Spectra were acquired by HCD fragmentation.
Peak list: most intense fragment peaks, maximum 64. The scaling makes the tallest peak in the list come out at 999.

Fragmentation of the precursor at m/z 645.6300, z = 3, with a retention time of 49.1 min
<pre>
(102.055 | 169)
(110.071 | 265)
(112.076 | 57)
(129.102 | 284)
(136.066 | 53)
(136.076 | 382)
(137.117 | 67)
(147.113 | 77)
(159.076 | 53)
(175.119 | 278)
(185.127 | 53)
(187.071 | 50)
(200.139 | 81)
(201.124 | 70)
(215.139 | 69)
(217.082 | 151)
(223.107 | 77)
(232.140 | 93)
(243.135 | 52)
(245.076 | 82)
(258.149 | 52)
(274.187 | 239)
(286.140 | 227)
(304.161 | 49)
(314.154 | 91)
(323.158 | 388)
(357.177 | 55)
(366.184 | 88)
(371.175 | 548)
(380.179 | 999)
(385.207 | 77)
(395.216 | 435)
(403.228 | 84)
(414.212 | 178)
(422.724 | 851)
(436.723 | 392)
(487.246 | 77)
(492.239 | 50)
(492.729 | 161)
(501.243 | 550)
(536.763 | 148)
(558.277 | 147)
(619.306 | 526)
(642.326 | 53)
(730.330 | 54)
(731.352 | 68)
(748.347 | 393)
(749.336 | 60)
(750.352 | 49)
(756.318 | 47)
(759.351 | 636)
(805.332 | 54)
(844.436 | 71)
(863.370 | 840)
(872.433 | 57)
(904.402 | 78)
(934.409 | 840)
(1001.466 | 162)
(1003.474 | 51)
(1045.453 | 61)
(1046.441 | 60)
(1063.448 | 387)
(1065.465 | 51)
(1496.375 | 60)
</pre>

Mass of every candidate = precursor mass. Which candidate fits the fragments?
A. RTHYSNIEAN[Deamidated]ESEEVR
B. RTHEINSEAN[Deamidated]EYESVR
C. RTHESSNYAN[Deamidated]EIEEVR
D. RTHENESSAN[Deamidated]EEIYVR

The peptide is RTHYSNIEAN[Deamidated]ESEEVR (A).

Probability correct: 99%
Peak assignments:
175.119 → y1
274.187 → y2
403.228 → y3
619.306 → y5
748.347 → y6
863.370 → y7
934.409 → y8
1063.448 → y9
395.216 → b3
558.277 → b4
323.158 → b5(2+)
759.351 → b6
380.179 → b6(2+)
872.433 → b7
436.723 → b7(2+)
1001.466 → b8
501.243 → b8(2+)
536.763 → b9(2+)
730.330 → y6-18
1045.453 → y9-18
314.154 → b5-18(2+)
371.175 → b6-18(2+)
492.239 → b8-18(2+)
492.729 → b8-17(2+)
731.352 → a6
844.436 → a7
159.076 → internal AN[Deamidated]-28
187.071 → internal AN[Deamidated]
215.139 → internal IE-28
217.082 → internal ES
243.135 → internal IE
245.076 → internal N[Deamidated]E
357.177 → internal NIE
102.055 → imm. E
110.071 → imm. H
136.076 → imm. Y